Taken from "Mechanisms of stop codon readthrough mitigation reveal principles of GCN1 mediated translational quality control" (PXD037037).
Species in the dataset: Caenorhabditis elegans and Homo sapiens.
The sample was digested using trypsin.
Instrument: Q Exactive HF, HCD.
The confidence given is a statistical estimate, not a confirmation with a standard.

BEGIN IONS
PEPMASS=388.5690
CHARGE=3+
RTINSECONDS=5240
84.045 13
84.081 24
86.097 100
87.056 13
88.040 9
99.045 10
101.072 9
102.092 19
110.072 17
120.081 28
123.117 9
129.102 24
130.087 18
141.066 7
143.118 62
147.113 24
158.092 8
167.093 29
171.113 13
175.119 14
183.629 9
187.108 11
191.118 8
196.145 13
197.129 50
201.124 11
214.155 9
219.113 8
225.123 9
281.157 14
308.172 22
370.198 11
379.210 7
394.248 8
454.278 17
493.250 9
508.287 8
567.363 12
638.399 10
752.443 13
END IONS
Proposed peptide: QLGINALH[Carbamidomethyl]IK - likely, 75%
Measured neutral mass: 1162.685 Da
Matched peaks: Imm-Q-17 = 84.05; Imm-K-17 = 84.08; Imm-L/I = 86.10; Imm-N = 87.06; a1 = 101.07; Imm-H = 110.07; y1-18 = 129.10; y1-17 = 130.09; y1 = 147.11; a2 = 214.16; b2-17 = 225.12; internal ALH[Carbamidomethyl] = 379.21; b4-18 = 394.25; y3 = 454.28; internal NALH[Carbamidomethyl] = 493.25; b5-18 = 508.29; y4 = 567.36; y5 = 638.40; y6 = 752.44